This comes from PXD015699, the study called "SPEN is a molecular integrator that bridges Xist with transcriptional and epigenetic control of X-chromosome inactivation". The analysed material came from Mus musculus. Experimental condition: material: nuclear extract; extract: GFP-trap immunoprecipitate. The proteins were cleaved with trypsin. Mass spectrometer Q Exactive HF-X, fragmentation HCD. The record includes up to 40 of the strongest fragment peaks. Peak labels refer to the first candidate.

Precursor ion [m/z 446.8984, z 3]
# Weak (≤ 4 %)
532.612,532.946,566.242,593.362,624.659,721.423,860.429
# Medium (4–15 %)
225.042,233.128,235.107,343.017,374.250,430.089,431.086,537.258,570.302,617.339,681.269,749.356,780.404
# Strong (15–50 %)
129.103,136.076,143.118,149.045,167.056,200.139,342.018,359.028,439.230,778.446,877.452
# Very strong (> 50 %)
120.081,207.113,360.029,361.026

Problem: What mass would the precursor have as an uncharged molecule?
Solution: Result 1337.673 Da; calc: (m/z − 1.00728) × 3.

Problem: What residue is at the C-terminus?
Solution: The residue is lysine (K).

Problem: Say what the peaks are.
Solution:
374.250: y3 +ARK
617.339: y5 +QD
780.404: y6 +Y
877.452: y7 +P
439.230: y7++
235.107: b2 +SF
129.103: y1-H2O
860.429: y7-NH3
207.113: a2
120.081: imm(F)
136.076: imm(Y)

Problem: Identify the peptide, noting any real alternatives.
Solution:
* SFNLPYQDARK [99%]

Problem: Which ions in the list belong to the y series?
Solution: y3, y5, y6 and y7.

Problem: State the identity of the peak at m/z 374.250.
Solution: That peak, m/z 374.250, is y3: the last 3 residues (ARK), charge 1+.